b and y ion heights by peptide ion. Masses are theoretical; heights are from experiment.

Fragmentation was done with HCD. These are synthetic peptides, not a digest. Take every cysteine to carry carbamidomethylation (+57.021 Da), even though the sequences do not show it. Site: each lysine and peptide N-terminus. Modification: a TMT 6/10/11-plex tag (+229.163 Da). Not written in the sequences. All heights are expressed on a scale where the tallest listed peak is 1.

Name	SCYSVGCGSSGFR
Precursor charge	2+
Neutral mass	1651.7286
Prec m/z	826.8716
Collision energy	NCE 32
m/z        intensidad asignación
175.119    1.00       y1
317.202    0.63       b1
379.209    0.14       y3
466.241    0.11       y4
477.233    0.63       b2
610.294    0.28       y6
640.296    0.54       b3
727.328    0.94       b4
770.325    0.22       y7
883.418    0.48       b6
926.415    0.32       y9
1013.447   0.66       y10
1043.449   0.31       b7
1176.510   0.44       y11
1187.502   0.29       b9
1274.534   0.28       b10
1331.556   0.32       b11
1336.541   0.63       y12
END

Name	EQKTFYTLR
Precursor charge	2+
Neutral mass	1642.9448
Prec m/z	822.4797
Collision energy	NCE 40
m/z        intensidad asignación
175.119    1.00       y1
288.203    0.14       y2
359.213    0.42       b1
389.251    0.12       y3
473.292    0.17       b4 2+
487.271    0.26       b2
546.826    0.35       b5 2+
552.314    0.10       y4
628.358    0.38       b6 2+
643.377    0.16       y8 2+
678.882    0.26       b7 2+
699.382    0.14       y5
735.424    0.09       b8 2+
844.529    0.17       b3
945.577    0.09       b4
1092.645   0.12       b5
1157.688   0.10       y7
1255.709   0.09       b6
1285.747   0.22       y8
1356.756   0.06       b7
1469.840   0.28       b8
END

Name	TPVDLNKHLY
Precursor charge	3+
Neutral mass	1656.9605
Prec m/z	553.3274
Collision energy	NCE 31
m/z        intensidad asignación
182.081    0.02       y1
295.165    0.05       y2
331.218    0.10       b1
395.245    0.02       y4 2+
432.224    0.08       y3
452.266    0.02       y5 2+
508.808    0.16       y6 2+
527.339    0.05       b3
566.322    0.01       y7 2+
613.879    1.00       b7 2+
642.366    0.39       b4
664.382    0.05       y9 2+
682.409    0.25       b8 2+
755.450    0.05       b5
789.482    0.02       y4
869.493    0.03       b6
903.525    0.02       y5
END

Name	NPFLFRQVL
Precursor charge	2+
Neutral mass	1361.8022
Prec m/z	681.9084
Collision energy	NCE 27
m/z        intensidad asignación
132.102    0.02       y1
231.170    0.04       y2
344.213    1.00       b1
359.229    0.02       y3
502.798    0.30       b6 2+
515.330    0.03       y4
566.827    0.14       b7 2+
588.334    0.07       b3
616.361    0.44       b8 2+
662.398    0.05       y5
701.418    0.21       b4
775.482    0.06       y6
848.487    0.07       b5
1019.604   0.51       y8
END

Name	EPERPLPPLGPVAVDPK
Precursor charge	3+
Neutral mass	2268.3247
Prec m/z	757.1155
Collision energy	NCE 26
m/z        intensidad asignación
359.213    0.09       b1
371.208    0.02       b4 2+
376.276    0.02       y1
473.328    0.90       y2
476.277    0.02       b6 2+
477.795    0.03       y7 2+
506.305    0.01       y8 2+
524.803    0.01       b7 2+
573.329    0.01       b8 2+
585.308    0.02       b3
588.355    0.06       y3
629.871    0.05       b9 2+
658.382    0.04       b10 2+
659.900    0.05       y11 2+
687.424    0.04       y4
706.909    0.02       b11 2+
741.409    0.01       b4
756.443    0.09       b12 2+
791.961    0.11       b13 2+
841.496    0.08       b14 2+
843.019    0.02       y14 2+
899.009    1.00       b15 2+
951.546    0.02       b6
954.582    0.01       y7
956.067    0.08       y16 2+
1011.604   0.02       y8
1258.736   0.02       b9
1315.757   0.02       b10
END

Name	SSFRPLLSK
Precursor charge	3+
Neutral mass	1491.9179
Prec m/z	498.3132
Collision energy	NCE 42
m/z        intensidad asignación
317.202    0.20       b1
354.206    0.32       b4 2+
376.276    0.38       y1
393.768    0.03       y5 2+
402.732    0.03       b5 2+
404.234    0.61       b2
459.274    0.04       b6 2+
463.308    1.00       y2
471.819    0.03       y6 2+
515.816    0.04       b7 2+
551.303    0.34       b3
559.332    0.07       b8 2+
576.392    0.59       y3
588.869    0.06       y8 2+
689.476    0.16       y4
707.404    0.03       b4
786.529    0.39       y5
917.541    0.01       b6
END

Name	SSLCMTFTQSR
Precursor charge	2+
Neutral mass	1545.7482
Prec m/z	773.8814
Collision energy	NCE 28
m/z        intensidad asignación
175.119    1.00       y1
317.202    0.81       b1
404.234    0.56       b2
491.257    0.27       y4
517.318    0.60       b3
638.326    0.23       y5
677.349    0.50       b4
739.373    0.58       y6
808.389    0.73       b5
870.414    0.42       y7
909.437    0.82       b6
1030.444   0.56       y8
1056.506   0.56       b7
1143.529   0.28       y9
1157.553   0.35       b8
1230.561   0.41       y10
1285.612   0.22       b9
END

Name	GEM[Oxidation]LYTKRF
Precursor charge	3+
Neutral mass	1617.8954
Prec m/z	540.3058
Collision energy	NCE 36
m/z        intensidad asignación
166.086    0.21       y1
287.192    0.21       b1
322.187    0.14       y2
340.226    0.71       y3 2+
390.750    0.07       y4 2+
416.234    1.00       b2
472.282    0.29       y5 2+
528.824    0.43       y6 2+
563.270    0.71       b3
602.341    0.21       y7 2+
649.365    0.36       b7 2+
676.354    0.64       b4
780.493    0.14       y4
943.556    0.21       y5
END

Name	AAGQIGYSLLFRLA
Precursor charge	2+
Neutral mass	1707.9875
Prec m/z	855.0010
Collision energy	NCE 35
m/z        intensidad asignación
203.139    0.04       y2
301.207    1.00       b1
359.240    0.16       y3
372.244    0.58       b2
429.266    0.30       b3
506.309    0.18       y4
557.324    0.74       b4
619.393    0.05       y5
670.409    0.38       b5
727.430    0.39       b6
753.935    0.11       b12 2+
819.509    0.11       y7
890.493    0.16       b7
977.525    0.20       b8
1039.594   0.20       y9
1090.609   0.12       b9
1152.678   0.08       y10
1203.693   0.05       b10
1337.758   0.07       y12
END

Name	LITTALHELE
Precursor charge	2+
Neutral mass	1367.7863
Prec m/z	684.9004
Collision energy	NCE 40
m/z        intensidad asignación
148.060    0.07       y1
261.145    0.03       y2
343.254    0.21       b1
456.338    0.19       b2
490.311    0.20       b7 2+
527.246    0.06       y4
554.832    0.13       b8 2+
557.386    0.13       b3
658.434    0.34       b4
729.471    1.00       b5
842.555    0.76       b6
END

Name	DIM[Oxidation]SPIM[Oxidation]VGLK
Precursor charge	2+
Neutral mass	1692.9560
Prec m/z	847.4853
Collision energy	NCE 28
m/z        intensidad asignación
345.197    1.00       b1
376.276    0.83       y1
458.281    0.68       b2
489.360    0.19       y2
501.815    0.03       y7 2+
546.381    0.88       y3
605.317    0.28       b3
645.450    0.39       y4
692.349    0.31       b4
792.485    0.15       y5
902.485    0.18       b6
905.569    0.02       y6
1002.622   0.27       y7
1049.521   0.07       b7
1089.654   0.14       y8
1148.589   0.06       b8
1205.611   0.04       b9
1236.689   0.05       y9
1318.695   0.04       b10
1349.773   0.02       y10
END

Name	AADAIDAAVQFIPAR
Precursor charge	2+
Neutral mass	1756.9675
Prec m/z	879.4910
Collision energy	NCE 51
m/z        intensidad asignación
175.119    0.50       y1
246.156    0.04       y2
301.207    0.42       b1
343.209    0.31       y3
372.244    0.20       b2
456.293    0.06       y4
487.271    1.00       b3
558.308    0.62       b4
603.361    0.03       y5
671.393    0.14       b5
731.420    0.01       y6
786.419    0.54       b6
830.488    0.01       y7
857.457    0.21       b7
901.525    0.01       y8
928.494    0.13       b8
972.562    0.04       y9
1027.562   0.02       b9
END

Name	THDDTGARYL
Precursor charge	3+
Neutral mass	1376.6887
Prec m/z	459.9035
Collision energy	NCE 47
m/z        intensidad asignación
132.102    0.04       y1
226.137    0.01       y3 2+
234.642    0.66       b2 2+
292.156    0.39       b3 2+
295.165    0.14       y2
331.218    1.00       b1
349.669    0.25       b4 2+
400.193    0.02       b5 2+
428.704    0.04       b6 2+
451.266    0.06       y3
468.277    0.23       b2
522.303    0.09       y4
579.325    0.29       y5
583.304    0.09       b3
680.373    0.16       y6
698.331    0.03       b4
795.400    0.04       y7
910.427    0.02       y8
END

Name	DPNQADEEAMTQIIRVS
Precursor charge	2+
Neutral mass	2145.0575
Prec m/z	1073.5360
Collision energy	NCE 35
m/z        intensidad asignación
345.197    1.00       b1
361.219    0.02       y3
474.303    0.04       y4
556.293    0.06       b3
587.388    0.03       y5
684.351    0.12       b4
715.446    0.03       y6
755.389    0.07       b5
816.494    0.04       y7
870.415    0.24       b6
901.441    0.03       y16 2+
971.481    0.18       b15 2+
999.458    0.06       b7
1018.571   0.09       y9
1021.015   0.06       b16 2+
1128.501   0.08       b8
1147.614   0.09       y10
1199.538   0.07       b9
1276.657   0.21       y11
1330.578   0.03       b10
1391.683   0.07       y12
1462.721   0.09       y13
1801.875   0.23       y16
END